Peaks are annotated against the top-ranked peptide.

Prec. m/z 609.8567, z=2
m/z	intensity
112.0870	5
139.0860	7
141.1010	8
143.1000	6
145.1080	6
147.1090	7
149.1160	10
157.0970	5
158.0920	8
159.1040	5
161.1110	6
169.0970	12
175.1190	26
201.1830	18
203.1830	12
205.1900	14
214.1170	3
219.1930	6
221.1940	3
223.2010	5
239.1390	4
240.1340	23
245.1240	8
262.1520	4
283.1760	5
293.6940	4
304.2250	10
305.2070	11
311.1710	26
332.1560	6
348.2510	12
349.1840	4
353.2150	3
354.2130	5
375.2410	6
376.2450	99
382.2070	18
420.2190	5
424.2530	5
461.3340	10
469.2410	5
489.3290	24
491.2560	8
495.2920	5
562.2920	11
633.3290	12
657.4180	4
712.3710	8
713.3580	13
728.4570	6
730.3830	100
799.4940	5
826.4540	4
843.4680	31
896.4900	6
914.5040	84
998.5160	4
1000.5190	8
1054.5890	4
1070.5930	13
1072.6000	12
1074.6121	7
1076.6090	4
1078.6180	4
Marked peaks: y1+ +R at 175.1190; y2+ +S at 262.1520; y3+ +S at 349.1840; y4+ +A at 420.2190; y5+ +A at 491.2560; y6+ +A at 562.2920; y7+ +A at 633.3290; y8+ +P at 730.3830; y9+ +L at 843.4680; b1+ +[iTRAQ8plex]-A at 376.2450; b2+ +L at 489.3290; b4+ +PA at 657.4180; b5+ +A at 728.4570; b6+ +A at 799.4940; y1-NH3+ at 158.0920; y2-NH3+ at 245.1240; y3-NH3+ at 332.1560; y8-H2O+ at 712.3710; y8-NH3+ at 713.3580; a1+ at 348.2510; a2+ at 461.3340; int. PA-CO at 141.1010; int. PA at 169.0970; int. AAA at 214.1170; int. PAA at 240.1340; int. PAAA at 311.1710; int. LPAA at 353.2150; int. PAAAA at 382.2070; int. PAAAAS at 469.2410; immonium R-NH3 at 112.0870
ID: [iTRAQ8plex]-ALPAAAASSR (99%)
Modified residues: an iTRAQ 8-plex tag on the N-terminus
Theoretical neutral mass: 1217.7035 Da
Precursor error: -3.8 ppm
Explained intensity: 61%
Backbone bonds with an ion: 9 of 9
Protein's organism: Phaeodactylum tricornutum
Measured neutral mass: 1217.699 Da
Residues the ladder does not order: none

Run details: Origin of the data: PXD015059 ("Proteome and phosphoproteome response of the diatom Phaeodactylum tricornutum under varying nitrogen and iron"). Sample source (organism): Phaeodactylum tricornutum. The diatom Phaeodactylum tricornutum was grown under varying iron levels over a diel cycle, or under short-term nitrogen changes with different nitrogen sources. The proteome and phosphoproteome were profiled with iTRAQ labelling to find phosphorylation changes tied to nutrient status. Sample conditions: material: cells. For digestion, trypsin was used. Acquisition was done on LTQ Orbitrap Velos.